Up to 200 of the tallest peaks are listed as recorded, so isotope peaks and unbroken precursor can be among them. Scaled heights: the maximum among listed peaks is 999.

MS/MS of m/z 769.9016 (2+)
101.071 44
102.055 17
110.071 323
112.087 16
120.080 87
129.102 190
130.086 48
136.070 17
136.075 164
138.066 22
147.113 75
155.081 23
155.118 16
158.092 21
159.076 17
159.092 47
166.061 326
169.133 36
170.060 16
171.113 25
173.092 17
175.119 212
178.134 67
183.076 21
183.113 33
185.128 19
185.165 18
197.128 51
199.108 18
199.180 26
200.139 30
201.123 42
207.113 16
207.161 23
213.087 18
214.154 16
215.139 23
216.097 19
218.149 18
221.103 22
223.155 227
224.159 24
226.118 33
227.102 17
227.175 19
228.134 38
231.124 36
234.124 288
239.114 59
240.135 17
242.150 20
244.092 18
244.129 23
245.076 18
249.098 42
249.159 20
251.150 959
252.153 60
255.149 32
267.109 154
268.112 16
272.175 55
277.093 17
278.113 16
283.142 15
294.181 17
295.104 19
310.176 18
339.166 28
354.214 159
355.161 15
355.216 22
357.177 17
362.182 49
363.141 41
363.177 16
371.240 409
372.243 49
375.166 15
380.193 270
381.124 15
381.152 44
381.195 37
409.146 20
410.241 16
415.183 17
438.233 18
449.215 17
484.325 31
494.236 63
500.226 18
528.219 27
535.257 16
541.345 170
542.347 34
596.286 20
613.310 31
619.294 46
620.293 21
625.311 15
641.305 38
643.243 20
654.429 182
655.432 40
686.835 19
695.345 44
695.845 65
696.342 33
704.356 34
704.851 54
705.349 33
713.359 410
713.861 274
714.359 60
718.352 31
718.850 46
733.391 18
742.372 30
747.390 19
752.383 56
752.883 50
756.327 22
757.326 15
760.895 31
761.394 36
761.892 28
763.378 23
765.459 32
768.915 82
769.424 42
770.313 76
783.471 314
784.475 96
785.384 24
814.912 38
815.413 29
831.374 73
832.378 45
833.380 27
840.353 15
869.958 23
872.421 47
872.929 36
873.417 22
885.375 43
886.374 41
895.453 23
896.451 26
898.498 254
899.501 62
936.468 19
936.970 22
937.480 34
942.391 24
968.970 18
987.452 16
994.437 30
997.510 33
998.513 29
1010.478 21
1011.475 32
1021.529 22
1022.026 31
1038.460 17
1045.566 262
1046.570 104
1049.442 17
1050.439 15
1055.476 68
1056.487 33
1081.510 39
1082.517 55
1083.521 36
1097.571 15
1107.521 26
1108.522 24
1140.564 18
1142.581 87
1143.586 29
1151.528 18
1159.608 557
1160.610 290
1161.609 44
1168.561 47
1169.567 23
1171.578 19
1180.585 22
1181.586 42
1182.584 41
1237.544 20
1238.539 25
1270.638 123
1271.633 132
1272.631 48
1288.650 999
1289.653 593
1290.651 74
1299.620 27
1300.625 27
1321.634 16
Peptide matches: {"LHENFDELGIPVR": "99%"}
Theoretical neutral mass: 1537.7889 Da
Precursor mass error: -0.2 ppm
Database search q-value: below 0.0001
Source protein: UDP-N-acetylmuramoylalanine--D-glutamate ligase (murD, A0A1P8JI15)
Protein's organism: Prevotella intermedia
Precursor neutral mass: 1537.789 Da
Peak annotations: y1 = 175.12, y3 = 371.24, y4 = 484.33, y5 = 541.35, y6 = 654.43, y7 = 783.47, y8 = 898.50, y9 = 1045.57, y10 = 1159.61, y11 = 1288.65, y12^2+ = 713.36, b2 = 251.15, b3 = 380.19, b4 = 494.24, b5 = 641.31, b6 = 756.33, b7 = 885.38, b9 = 1055.48, b10 = 1168.56, y1-NH3 = 158.09, y3-NH3 = 354.21, y7-H2O = 765.46, y10-NH3 = 1142.58, y11-H2O = 1270.64, y11-NH3 = 1271.63, y12-H2O^2+ = 704.36, y12-NH3^2+ = 704.85, b3-H2O = 362.18, b9-NH3 = 1038.46, b10-NH3 = 1151.53, a2 = 223.16, a5 = 613.31, a10 = 1140.56, p-H2O^2+ = 760.90, p-NH3^2+ = 761.39, internal-PV-CO = 169.13, internal-LG = 171.11, internal-PV = 197.13, internal-EN-CO = 216.10, internal-HE-CO = 239.11, internal-EN = 244.09, internal-DE = 245.08, internal-HE-H2O = 249.10, internal-HE = 267.11, internal-HEN-H2O = 363.14, internal-HEN = 381.15, internal-DELG = 415.18, internal-HENF = 528.22, immonium E = 102.06, immonium H = 110.07, immonium R-NH3 = 112.09, immonium F = 120.08, a2 M+1 = 224.16, b2 M+1 = 252.15, internal-HE M+1 = 268.11, y3-NH3 M+1 = 355.22, y3 M+1 = 372.24, b3 M+1 = 381.20, y5 M+1 = 542.35, y6 M+1 = 655.43, y12-NH3^2+ M+1 = 705.35, y12^2+ M+1 = 713.86, y12^2+ M+2 = 714.36, b6 M+1 = 757.33, p-NH3^2+ M+1 = 761.89, y7 M+1 = 784.48, b7 M+1 = 886.37, y8 M+1 = 899.50, y9 M+1 = 1046.57, b9 M+1 = 1056.49, y10-NH3 M+1 = 1143.59, y10 M+1 = 1160.61, y10 M+2 = 1161.61, b10 M+1 = 1169.57, y11-NH3 M+1 = 1272.63, y11 M+1 = 1289.65, y11 M+2 = 1290.65

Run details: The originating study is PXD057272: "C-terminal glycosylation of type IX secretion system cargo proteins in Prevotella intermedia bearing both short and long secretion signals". Sample organism: Prevotella intermedia ATCC 25611 = DSM 20706. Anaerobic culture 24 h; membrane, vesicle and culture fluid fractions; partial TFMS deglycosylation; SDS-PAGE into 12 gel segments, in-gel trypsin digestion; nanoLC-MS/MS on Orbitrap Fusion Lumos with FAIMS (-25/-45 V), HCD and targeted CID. Digestion protease: trypsin. These spectra were measured on Orbitrap Fusion Lumos.